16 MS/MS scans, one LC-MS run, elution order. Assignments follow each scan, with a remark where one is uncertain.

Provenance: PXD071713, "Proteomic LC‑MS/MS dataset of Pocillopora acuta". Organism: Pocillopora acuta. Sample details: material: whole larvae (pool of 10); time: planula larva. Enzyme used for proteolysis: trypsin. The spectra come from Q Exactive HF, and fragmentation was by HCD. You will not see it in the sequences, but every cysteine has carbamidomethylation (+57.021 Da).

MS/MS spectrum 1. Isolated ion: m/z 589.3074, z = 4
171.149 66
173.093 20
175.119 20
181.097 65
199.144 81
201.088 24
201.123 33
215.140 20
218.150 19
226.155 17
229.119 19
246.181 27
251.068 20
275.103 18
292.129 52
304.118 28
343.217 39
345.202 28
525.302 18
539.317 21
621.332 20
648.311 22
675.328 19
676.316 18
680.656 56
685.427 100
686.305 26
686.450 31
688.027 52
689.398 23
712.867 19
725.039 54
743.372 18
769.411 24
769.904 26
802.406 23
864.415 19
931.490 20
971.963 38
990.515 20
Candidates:
1) VVLPSQQDIHDESVDSRAEVK as its M+3 isotope: 0.80
Peaks accounted for:
246.181  y2
689.398  y6
345.202  y6++
990.515  y9
864.415  y15++
971.963  y17++
648.311  y17+++
680.656  y18+++
199.144  b2
171.149  a2

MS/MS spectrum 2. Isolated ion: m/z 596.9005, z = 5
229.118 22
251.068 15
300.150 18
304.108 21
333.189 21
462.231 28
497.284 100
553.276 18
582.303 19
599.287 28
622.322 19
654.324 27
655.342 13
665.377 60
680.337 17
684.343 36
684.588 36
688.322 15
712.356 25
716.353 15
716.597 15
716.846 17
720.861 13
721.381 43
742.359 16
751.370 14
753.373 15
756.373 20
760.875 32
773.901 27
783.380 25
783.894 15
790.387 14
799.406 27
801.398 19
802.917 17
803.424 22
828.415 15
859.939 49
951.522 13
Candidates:
1) VEQEKVDLDTEKSSLDHNLSIHEASR as its M+1 isotope: 0.90
Elemental formula: C124H203N37O48
Calculated mass: 2978.4581 Da
Peaks accounted for:
333.189  y3
462.231  y4
599.287  y5
300.150  y5++
799.406  y7
582.303  y10++
783.380  y14++
680.337  y18+++
756.373  y20+++
229.118  b2
828.415  b7
751.370  b13++
742.359  b13-H2O++

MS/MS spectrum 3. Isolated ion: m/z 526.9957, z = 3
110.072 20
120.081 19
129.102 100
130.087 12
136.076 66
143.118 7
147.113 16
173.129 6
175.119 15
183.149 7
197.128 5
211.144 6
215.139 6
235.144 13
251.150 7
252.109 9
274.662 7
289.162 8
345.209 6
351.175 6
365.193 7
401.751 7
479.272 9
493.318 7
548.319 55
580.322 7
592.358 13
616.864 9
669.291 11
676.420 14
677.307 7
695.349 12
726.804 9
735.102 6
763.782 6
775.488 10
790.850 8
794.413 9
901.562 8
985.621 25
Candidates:
1) KVNHLPLVKPYLR as its M+2 isotope: 0.99
Elemental formula: C75H125N21O16
Calculated mass: 1575.9613 Da
Peaks accounted for:
175.119  y1
548.319  y4
274.662  y4++
676.420  y5
775.488  y6
985.621  y8
493.318  y8++
479.272  b4
592.358  b5
345.209  b6++
401.751  b7++
901.562  b8
211.144  b2-NH3
251.150  int. HL
252.109  int. NH
351.175  int. VNH
365.193  int. NHL
110.072  immonium H
136.076  immonium Y

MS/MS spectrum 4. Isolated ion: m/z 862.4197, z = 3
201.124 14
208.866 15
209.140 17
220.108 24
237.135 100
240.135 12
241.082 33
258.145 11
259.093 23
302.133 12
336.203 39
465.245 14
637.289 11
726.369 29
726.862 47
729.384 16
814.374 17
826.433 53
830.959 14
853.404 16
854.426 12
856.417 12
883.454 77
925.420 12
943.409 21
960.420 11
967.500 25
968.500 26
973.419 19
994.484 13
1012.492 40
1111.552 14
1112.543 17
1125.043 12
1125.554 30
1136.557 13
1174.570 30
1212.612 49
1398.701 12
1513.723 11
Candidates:
1) VHVEFSDEKDSVSLEGPPQEVEK as its M+1 isotope: 0.99
Elemental formula: C112H174N28O42
Calculated mass: 2583.2340 Da
Peaks accounted for:
729.384  y6
826.433  y7
883.454  y8
1012.492  y9
1212.612  y11
1398.701  y13
1513.723  y14
1174.570  y21++
237.135  b2
336.203  b3
465.245  b4
814.374  b7
943.409  b8
637.289  b11++
258.145  y2-H2O
994.484  y9-H2O
209.140  a2
856.417  precursor-NH3+++
201.124  int. SL
302.133  int. DSV

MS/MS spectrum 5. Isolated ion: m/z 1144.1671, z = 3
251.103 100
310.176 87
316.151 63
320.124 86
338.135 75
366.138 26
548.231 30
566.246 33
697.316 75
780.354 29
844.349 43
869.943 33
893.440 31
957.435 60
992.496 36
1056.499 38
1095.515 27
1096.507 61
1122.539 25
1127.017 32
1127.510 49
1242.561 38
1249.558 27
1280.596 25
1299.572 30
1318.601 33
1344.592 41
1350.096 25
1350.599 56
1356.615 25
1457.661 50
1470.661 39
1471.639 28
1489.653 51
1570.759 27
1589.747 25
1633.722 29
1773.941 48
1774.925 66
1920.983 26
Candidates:
1) SYSLDYTTEDGGEFTKYNNGEVLM[+15.9949]GNTDYK as its M+3 isotope: 0.99
Elemental formula: C148H215N35O57S
Calculated mass: 3426.4722 Da
Peaks accounted for:
310.176  y2
697.316  y6
844.349  y7
957.435  y8
1056.499  y9
1242.561  y11
1356.615  y12
1470.661  y13
1633.722  y14
1127.017  y20++
1299.572  y23++
1350.096  y24++
251.103  b2
338.135  b3
566.246  b5
780.354  y7-CH4SO
893.440  y8-CH4SO
320.124  b3-H2O
548.231  b5-H2O
316.151  int. SLD
1127.510  y20++ 13C
1350.599  y24++ 13C

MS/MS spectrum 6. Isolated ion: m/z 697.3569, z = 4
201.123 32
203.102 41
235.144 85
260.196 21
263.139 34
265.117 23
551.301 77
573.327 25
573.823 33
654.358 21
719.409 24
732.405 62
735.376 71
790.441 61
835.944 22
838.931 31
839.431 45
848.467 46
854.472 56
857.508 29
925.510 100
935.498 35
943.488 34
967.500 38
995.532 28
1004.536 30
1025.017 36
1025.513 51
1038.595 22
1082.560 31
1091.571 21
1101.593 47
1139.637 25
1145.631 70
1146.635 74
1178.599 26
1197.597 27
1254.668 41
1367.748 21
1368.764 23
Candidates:
1) YVVSSSLDGSLFQFQEHKPYTVPR as its M+2 isotope: 0.90
Elemental formula: C128H190N32O38
Calculated mass: 2783.3919 Da
Peaks accounted for:
732.405  y6
1254.668  y10
838.931  y13++
967.500  y16++
1025.017  y17++
263.139  b2
235.144  a2
839.431  y13++ 13C
1025.513  y17++ 13C

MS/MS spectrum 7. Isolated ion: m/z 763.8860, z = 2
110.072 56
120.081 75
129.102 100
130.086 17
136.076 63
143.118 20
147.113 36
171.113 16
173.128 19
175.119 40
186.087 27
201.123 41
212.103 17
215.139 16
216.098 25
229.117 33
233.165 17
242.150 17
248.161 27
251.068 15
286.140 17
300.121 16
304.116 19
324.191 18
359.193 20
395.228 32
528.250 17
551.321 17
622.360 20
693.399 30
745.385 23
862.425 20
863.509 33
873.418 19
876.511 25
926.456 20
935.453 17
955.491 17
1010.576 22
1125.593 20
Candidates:
1) ANNTDFGLAAGVFTK as its M+1 isotope: 0.98
Elemental formula: C68H104N18O22
Calculated mass: 1524.7573 Da
Peaks accounted for:
147.113  y1
248.161  y2
395.228  y3
551.321  y5
622.360  y6
693.399  y7
863.509  y9
1010.576  y10
1125.593  y11
186.087  b2
129.102  y1-H2O
130.086  y1-NH3
242.150  int. GLA
120.081  immonium F

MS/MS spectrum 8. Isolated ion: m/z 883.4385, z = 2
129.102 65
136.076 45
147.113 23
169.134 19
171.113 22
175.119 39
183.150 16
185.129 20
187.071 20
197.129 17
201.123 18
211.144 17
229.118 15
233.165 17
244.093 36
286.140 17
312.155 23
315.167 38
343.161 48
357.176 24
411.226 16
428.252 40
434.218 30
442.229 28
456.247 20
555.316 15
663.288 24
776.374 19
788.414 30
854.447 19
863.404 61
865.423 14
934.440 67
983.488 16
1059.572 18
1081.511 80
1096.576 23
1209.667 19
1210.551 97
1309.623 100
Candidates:
1) IGEGVVEFASLNDMQR as its M+1 isotope: 0.99
Elemental formula: C75H121N21O26S
Calculated mass: 1763.8512 Da
Peaks accounted for:
175.119  y1
434.218  y3
663.288  y5
776.374  y6
863.404  y7
934.440  y8
1081.511  y9
1210.551  y10
1309.623  y11
171.113  b2
357.176  b4
456.247  b5
555.316  b6
428.252  a5
187.071  int. GE
201.123  int. SL
229.118  int. VE
244.093  int. GEG
286.140  int. EGV
315.167  int. SLN
343.161  int. LND

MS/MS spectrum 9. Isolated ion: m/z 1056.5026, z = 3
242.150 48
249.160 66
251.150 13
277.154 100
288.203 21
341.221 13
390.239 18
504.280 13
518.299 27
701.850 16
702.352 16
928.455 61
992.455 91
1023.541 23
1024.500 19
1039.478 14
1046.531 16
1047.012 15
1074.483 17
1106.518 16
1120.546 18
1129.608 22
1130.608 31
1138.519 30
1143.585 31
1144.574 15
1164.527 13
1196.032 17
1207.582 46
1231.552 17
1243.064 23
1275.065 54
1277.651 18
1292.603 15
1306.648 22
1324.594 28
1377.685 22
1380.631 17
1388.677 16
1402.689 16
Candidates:
1) YLIQVSADGATYEDFDAVSKPM[+15.9949]AEMEIR as its M+2 isotope: 0.50
2) YLIQVSADGATYEDFDAVSKPMAEM[+15.9949]EIR as its M+2 isotope: 0.45
Peaks accounted for for the first candidate:
288.203  y2
992.455  y8
1120.546  y9
1207.582  y10
1306.648  y11
1377.685  y12
1074.483  y18++
1138.519  y20++
1196.032  y21++
1231.552  y22++
1275.065  y23++
1324.594  y24++
277.154  b2
390.239  b3
518.299  b4
928.455  y8-CH4SO
1143.585  y10-CH4SO
1106.518  y20-CH4SO++
1243.064  y23-CH4SO++
1292.603  y24-CH4SO++
249.160  a2
242.150  int. IQ
341.221  int. IQV

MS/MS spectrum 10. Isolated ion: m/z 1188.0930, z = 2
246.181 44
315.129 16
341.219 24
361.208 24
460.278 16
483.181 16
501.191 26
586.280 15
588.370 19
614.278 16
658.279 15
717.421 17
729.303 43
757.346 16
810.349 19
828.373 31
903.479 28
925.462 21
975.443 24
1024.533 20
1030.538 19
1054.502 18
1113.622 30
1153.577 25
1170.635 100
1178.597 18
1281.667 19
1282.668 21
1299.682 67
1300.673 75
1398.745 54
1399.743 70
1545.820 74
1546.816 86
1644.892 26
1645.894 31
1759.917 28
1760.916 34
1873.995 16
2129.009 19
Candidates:
1) AAGDGELDVFVEGPLGEEKVDVK as its M+2 isotope: 0.99
Elemental formula: C104H165N25O38
Calculated mass: 2372.1747 Da
Peaks accounted for:
246.181  y2
361.208  y3
460.278  y4
588.370  y5
717.421  y6
903.479  y8
1113.622  y10
1170.635  y11
1299.682  y12
1398.745  y13
1545.820  y14
1644.892  y15
1759.917  y16
315.129  b4
501.191  b6
614.278  b7
729.303  b8
828.373  b9
975.443  b10
1281.667  y12-H2O
1282.668  y12-NH3
483.181  b6-H2O
586.280  a7
1178.597  precursor-NH3++
1399.743  y13 13C
1546.816  y14 13C
1645.894  y15 13C
1760.916  y16 13C

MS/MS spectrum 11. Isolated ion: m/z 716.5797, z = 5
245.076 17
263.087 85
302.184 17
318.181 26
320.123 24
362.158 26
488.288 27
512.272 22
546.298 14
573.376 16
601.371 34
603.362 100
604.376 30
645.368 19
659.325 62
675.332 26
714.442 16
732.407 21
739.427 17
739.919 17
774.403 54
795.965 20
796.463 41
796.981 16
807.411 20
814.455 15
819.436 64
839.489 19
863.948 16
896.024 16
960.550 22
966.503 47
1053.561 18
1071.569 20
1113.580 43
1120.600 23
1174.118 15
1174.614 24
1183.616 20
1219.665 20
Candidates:
1) KKAPEIEPYKPPVISLENEDSVFFSEPFAIR as its M+2 isotope: 0.75
2) KKAPEIEPYKPPVISLEN[+0.9840]EDSVFFSEPFAIR as its M+1 isotope: 0.15
Peaks accounted for for the first candidate:
603.362  y5
302.184  y5++
732.407  y6
819.436  y7
966.503  y8
1113.580  y9
796.463  b7
739.427  b13++
795.965  b14++
839.489  b15++
896.024  b16++
960.550  b17++
1174.118  b21-H2O++
1174.614  b21-NH3++
245.076  int. ED

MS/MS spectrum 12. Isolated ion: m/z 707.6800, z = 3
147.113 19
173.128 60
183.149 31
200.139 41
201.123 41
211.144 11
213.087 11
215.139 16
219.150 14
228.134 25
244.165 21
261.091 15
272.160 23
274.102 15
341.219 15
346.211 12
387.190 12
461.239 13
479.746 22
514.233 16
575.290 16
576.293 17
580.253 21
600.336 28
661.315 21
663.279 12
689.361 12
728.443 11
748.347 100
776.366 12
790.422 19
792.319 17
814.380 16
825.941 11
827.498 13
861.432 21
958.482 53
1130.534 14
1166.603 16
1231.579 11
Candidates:
1) SLAMEMILTGDPISAEDAQK as its M+1 isotope: 0.99
Elemental formula: C89H150N22O33S2
Calculated mass: 2119.0177 Da
Peaks accounted for:
147.113  y1
346.211  y3
461.239  y4
661.315  y6
748.347  y7
861.432  y8
958.482  y9
479.746  y9++
1130.534  y11
1231.579  y12
201.123  b2
272.160  b3
663.279  b6
776.366  b7
514.233  b5-H2O
173.128  a2
244.165  a3
183.149  int. PI-CO
211.144  int. PI
213.087  int. DP
215.139  int. LT
261.091  int. ME
274.102  int. TGD
387.190  int. LTGD

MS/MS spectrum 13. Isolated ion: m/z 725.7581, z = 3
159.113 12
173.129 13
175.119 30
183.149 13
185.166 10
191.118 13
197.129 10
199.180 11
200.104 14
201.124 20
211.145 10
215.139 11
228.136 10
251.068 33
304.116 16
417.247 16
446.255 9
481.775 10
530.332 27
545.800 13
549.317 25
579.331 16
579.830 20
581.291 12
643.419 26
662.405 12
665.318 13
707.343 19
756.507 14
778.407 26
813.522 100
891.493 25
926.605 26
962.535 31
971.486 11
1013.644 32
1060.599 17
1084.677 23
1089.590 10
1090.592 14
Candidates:
1) TPLSHEILAQASLGLLLLER as its M+1 isotope: 0.98
Elemental formula: C98H168N26O29
Calculated mass: 2173.2471 Da
Peaks accounted for:
175.119  y1
417.247  y3
530.332  y4
643.419  y5
756.507  y6
813.522  y7
926.605  y8
1013.644  y9
1084.677  y10
778.407  b7
891.493  b8
446.255  b8++
962.535  b9
481.775  b9++
1090.592  b10
545.800  b10++
173.129  int. LS-CO
183.149  int. PL-CO
200.104  int. AQ
201.124  int. LS
211.145  int. PL

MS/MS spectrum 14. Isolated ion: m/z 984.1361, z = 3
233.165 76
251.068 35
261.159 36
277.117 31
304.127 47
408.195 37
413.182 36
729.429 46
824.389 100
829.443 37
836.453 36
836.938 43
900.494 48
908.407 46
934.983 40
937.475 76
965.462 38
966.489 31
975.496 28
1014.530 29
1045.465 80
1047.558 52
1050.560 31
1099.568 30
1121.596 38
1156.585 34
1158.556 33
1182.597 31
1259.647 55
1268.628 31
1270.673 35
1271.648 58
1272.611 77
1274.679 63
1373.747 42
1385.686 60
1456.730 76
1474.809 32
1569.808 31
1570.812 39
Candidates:
1) FIM[+15.9949]NDDTN[+0.9840]LADLLALNLHNFEDEVR as its M+1 isotope: 0.40
2) FIM[+15.9949]N[+0.9840]DDTNLADLLALNLHNFEDEVR as its M+1 isotope: 0.35
3) FIM[+15.9949]NDDTNLADLLALNLHNFEDEVR as its M+2 isotope: 0.10
Peaks accounted for for the first candidate:
908.407  y7
1045.465  y8
1158.556  y9
1272.611  y10
1385.686  y11
1456.730  y12
1569.808  y13
934.983  y16++
1099.568  y19++
261.159  b2
408.195  b3
233.165  a2
1570.812  y13 13C

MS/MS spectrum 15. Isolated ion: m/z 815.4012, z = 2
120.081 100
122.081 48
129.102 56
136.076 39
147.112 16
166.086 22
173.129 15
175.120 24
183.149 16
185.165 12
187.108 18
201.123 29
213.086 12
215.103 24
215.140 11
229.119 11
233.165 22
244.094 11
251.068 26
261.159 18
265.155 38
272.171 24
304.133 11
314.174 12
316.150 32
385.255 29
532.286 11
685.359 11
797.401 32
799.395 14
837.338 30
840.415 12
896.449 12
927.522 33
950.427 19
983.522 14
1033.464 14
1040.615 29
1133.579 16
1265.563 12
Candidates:
1) IFDTMNDITVDVVF as its M+1 isotope: 0.90
Elemental formula: C74H113N15O24S
Calculated mass: 1627.7804 Da
Peaks accounted for:
166.086  y1
265.155  y2
261.159  b2
837.338  b7
950.427  b8
1265.563  b11
1033.464  b9-H2O
233.165  a2
316.150  int. TVD
120.081  immonium F

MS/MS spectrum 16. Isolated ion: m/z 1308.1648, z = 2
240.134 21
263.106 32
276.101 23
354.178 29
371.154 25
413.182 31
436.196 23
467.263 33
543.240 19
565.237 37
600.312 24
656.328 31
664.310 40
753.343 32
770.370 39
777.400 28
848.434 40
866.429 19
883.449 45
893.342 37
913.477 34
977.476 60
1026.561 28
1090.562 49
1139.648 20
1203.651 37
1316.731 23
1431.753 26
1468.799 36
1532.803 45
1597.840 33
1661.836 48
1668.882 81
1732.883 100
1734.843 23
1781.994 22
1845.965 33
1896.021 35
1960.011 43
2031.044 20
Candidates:
1) ISTDPAANIAETDLLIEAIVENM[+15.9949]R: 0.99
Elemental formula: C111H187N29O41S
Calculated mass: 2614.3160 Da
Peaks accounted for:
436.196  y3
565.237  y4
664.310  y5
777.400  y6
848.434  y7
977.476  y8
1090.562  y9
1203.651  y10
1316.731  y11
1431.753  y12
1532.803  y13
1661.836  y14
1732.883  y15
1845.965  y16
1960.011  y17
2031.044  y18
656.328  b7
770.370  b8
883.449  b9
600.312  y5-CH4SO
913.477  y8-CH4SO
1026.561  y9-CH4SO
1139.648  y10-CH4SO
1468.799  y13-CH4SO
1597.840  y14-CH4SO
1668.882  y15-CH4SO
1896.021  y17-CH4SO
753.343  b8-NH3
866.429  b9-NH3
240.134  int. PAA
354.178  int. PAAN
467.263  int. PAANI